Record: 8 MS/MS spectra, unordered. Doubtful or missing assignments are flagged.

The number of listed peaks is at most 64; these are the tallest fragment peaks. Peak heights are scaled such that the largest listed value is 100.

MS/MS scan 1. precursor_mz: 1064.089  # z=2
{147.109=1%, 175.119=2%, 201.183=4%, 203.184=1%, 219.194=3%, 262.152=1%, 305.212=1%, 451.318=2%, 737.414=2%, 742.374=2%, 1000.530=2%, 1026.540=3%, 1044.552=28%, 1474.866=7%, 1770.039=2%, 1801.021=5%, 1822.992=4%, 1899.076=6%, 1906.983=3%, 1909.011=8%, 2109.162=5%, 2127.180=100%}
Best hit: LDELRDEGK[iTRAQ8plex]ASSAK[iTRAQ8plex] [strong]
Peaks accounted for: 451.318 is y1 | 1770.039 is y11 | 1899.076 is y12 | 742.374 is b6 | 2127.180 is p | 305.212 is intact tag

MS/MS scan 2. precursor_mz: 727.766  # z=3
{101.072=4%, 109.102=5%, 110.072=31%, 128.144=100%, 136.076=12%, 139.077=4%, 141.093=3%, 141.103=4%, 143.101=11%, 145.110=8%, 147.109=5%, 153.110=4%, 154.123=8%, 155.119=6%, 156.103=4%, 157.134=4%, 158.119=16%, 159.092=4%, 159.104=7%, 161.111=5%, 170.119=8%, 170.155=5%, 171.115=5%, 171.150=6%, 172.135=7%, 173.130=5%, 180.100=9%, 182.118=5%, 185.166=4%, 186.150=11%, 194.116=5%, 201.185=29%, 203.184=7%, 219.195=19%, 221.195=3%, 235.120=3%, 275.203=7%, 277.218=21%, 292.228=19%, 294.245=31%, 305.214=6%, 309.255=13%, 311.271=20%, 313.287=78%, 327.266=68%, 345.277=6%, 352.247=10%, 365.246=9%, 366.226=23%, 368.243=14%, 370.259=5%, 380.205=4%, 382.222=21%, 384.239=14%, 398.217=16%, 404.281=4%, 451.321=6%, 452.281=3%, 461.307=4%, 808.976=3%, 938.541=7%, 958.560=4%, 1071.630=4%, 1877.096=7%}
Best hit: [iTRAQ8plex]-FLASVSTVLTSK[iTRAQ8plex]YR as its M+1 isotope [weak]
Peaks accounted for: 958.560 is y5 | 1071.630 is y6 | 452.281 is b1 | 136.076 is Y immonium | 305.214 is intact tag

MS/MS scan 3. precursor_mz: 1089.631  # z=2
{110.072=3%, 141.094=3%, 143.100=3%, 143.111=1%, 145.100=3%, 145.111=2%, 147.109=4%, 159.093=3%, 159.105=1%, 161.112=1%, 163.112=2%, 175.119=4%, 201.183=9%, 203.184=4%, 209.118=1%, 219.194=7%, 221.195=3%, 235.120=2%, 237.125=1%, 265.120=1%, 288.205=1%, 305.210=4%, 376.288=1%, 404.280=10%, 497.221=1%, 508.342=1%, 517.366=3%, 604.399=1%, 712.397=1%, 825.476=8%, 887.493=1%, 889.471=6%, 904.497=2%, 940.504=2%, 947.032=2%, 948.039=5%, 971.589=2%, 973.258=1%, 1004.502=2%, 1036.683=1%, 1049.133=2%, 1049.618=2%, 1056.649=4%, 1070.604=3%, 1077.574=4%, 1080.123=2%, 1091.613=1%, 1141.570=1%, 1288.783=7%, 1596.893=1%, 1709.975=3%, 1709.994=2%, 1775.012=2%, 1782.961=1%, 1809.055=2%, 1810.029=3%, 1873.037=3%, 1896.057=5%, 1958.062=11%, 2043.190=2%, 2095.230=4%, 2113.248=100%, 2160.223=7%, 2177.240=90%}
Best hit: [iTRAQ8plex]-VISK[iTRAQ8plex]HDLGHFM[Oxidation]LR as its M+1 isotope [moderate]; else [iTRAQ8plex]-VISK[iTRAQ8plex]HDLGH[Oxidation]FMLR as its M+1 isotope [very weak]
These differ only in where the modification sits.
Peaks accounted for for the first candidate: 175.119 is y1 | 288.205 is y2 | 889.471 is y7 | 1004.502 is y8 | 1141.570 is y9 | 887.493 is y12^2 | 404.280 is b1 | 517.366 is b2 | 604.399 is b3 | 1288.783 is b6 | 825.476 is y7-CH4SO | 940.504 is y8-CH4SO | 1596.893 is y11-CH4SO | 1709.975 is y12-CH4SO | 1873.037 is b11-NH3 | 376.288 is a1 | 1080.123 is p-H2O^2 | 2177.240 is p | 110.072 is H immonium

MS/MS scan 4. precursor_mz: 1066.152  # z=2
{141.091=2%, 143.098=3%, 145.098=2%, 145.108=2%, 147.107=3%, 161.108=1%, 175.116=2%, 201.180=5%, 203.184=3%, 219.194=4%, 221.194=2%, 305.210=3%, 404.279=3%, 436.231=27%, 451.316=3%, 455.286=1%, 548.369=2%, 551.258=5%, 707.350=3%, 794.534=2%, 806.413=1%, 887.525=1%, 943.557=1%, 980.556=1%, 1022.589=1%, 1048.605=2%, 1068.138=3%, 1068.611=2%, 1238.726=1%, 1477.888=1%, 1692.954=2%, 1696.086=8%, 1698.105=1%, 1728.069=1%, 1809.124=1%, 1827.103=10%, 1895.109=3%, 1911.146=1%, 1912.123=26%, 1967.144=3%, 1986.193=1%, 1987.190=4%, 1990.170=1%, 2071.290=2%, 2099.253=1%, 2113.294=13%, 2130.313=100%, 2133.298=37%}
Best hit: [iTRAQ8plex]-GK[iTRAQ8plex]VK[iTRAQ8plex]VGVN[Deamidated]GFGR [very strong]
Peaks accounted for: 175.116 is y1 | 436.231 is y4 | 551.258 is y5 | 707.350 is y7 | 806.413 is y8 | 1238.726 is y9 | 794.534 is b2 | 1696.086 is b8 | 305.210 is intact tag

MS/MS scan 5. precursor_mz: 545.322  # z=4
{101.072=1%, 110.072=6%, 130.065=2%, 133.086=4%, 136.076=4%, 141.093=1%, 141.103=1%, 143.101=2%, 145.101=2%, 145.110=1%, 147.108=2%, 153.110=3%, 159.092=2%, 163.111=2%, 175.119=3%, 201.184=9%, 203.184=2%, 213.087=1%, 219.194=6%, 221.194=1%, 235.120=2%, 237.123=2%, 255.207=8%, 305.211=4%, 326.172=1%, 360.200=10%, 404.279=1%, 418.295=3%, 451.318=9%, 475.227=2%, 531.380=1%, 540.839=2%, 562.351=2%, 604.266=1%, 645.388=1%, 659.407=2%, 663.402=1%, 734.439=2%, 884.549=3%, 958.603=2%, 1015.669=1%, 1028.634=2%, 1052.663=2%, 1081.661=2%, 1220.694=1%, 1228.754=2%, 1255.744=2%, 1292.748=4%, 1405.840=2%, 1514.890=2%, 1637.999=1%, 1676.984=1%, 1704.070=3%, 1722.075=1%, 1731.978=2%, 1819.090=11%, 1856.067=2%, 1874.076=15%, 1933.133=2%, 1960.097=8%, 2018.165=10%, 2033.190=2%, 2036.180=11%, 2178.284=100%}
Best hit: [iTRAQ8plex]-LAARLEALK[iTRAQ8plex]EN[Deamidated]GGAR [moderate]
Peaks accounted for: 175.119 is y1 | 360.200 is y4 | 475.227 is y5 | 604.266 is y6 | 1220.694 is y9 | 418.295 is b1 | 958.603 is b6 | 1704.070 is b10 | 1819.090 is b11 | 1933.133 is b13 | 2178.284 is p | 305.211 is intact tag

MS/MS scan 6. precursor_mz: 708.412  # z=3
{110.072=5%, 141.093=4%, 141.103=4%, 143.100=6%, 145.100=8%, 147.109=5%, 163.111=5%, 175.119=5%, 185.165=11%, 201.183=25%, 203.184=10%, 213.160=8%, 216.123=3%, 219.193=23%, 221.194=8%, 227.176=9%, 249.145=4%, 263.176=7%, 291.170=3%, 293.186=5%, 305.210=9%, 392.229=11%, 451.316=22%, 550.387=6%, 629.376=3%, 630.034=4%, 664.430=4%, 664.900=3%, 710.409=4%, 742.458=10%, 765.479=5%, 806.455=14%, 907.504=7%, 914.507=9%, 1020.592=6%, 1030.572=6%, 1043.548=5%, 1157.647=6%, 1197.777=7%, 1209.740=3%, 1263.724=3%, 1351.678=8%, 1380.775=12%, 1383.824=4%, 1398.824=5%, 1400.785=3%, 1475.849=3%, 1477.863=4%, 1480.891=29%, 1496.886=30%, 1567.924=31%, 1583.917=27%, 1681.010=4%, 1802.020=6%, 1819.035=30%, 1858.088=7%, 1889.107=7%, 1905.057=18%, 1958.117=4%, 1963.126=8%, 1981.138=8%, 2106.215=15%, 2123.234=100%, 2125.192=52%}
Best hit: NTK[iTRAQ8plex]K[iTRAQ8plex]EGDLIAAQAR [strong]
Peaks accounted for: 175.119 is y1 | 629.376 is y6 | 742.458 is y7 | 914.507 is y9 | 1043.548 is y10 | 1475.849 is y11 | 1209.740 is b5 | 2123.234 is p

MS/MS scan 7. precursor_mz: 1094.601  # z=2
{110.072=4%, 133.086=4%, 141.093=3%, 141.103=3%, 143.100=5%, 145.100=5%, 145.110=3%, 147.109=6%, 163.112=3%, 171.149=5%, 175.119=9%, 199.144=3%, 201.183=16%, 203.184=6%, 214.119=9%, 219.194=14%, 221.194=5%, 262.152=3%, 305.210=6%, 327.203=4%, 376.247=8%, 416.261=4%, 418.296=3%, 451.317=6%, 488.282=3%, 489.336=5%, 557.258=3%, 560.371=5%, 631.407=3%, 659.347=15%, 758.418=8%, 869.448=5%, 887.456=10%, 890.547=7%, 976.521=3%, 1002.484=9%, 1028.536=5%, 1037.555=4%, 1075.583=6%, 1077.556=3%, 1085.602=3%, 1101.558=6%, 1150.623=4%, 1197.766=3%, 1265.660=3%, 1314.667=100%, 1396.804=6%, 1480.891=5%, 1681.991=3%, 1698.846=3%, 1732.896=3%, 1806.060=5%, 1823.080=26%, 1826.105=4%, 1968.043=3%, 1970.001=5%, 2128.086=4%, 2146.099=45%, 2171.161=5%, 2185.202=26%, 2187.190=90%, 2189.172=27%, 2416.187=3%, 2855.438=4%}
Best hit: [iTRAQ8plex]-ALAAAGYDVEK[iTRAQ8plex]NNSR as its M+1 isotope [strong]
Peaks accounted for: 175.119 is y1 | 262.152 is y2 | 1698.846 is y13 | 376.247 is b1 | 489.336 is b2 | 560.371 is b3 | 631.407 is b4 | 1037.555 is b8 | 1265.660 is b10 | 1085.602 is p-NH3^2 | 2187.190 is p | 305.210 is intact tag

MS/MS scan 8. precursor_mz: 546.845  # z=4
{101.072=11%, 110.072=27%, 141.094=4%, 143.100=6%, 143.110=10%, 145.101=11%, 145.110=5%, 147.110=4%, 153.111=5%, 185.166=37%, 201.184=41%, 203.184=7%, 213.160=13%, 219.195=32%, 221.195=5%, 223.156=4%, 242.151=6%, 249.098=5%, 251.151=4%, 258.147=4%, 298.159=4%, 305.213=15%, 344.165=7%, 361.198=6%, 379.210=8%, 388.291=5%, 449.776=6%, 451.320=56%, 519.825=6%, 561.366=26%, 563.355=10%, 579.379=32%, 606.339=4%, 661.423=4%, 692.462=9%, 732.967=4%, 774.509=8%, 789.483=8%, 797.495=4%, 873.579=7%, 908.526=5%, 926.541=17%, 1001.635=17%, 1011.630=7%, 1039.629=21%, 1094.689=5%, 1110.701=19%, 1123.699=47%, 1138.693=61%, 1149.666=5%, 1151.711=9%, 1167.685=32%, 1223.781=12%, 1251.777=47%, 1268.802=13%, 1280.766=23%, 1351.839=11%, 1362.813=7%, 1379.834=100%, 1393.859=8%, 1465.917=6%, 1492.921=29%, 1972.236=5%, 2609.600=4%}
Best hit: VIEK[iTRAQ8plex]VQHIQLLQK[iTRAQ8plex] [very strong]
Peaks accounted for: 451.320 is y1 | 579.379 is y2 | 692.462 is y3 | 1972.236 is y11 | 213.160 is b2 | 774.509 is b4 | 873.579 is b5 | 1001.635 is b6 | 1138.693 is b7 | 1251.777 is b8 | 1379.834 is b9 | 1492.921 is b10 | 561.366 is y2-H2O | 1393.859 is y9-NH3 | 1362.813 is b9-NH3 | 185.166 is a2 | 1110.701 is a7 | 1223.781 is a8 | 1351.839 is a9 | 223.156 is int(HI-CO) | 242.151 is int(IQ) | 251.151 is int(HI) | 379.210 is int(QHI) | 661.423 is int(EK[iTRAQ8plex]V) | 789.483 is int(EK[iTRAQ8plex]VQ) | 797.495 is int(K[iTRAQ8plex]VQH) | 101.072 is Q immonium | 110.072 is H immonium | 305.213 is intact tag

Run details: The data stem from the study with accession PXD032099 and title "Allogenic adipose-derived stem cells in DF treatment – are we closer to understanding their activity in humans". The material is from Homo sapiens. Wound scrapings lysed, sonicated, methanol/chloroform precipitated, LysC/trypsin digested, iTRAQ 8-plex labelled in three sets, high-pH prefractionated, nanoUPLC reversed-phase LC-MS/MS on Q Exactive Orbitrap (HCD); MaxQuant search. The digestion used trypsin. Instrument used: Q Exactive. The peak lists were processed by MaxQuant, which moves fragments of known charge to their 1+ m/z.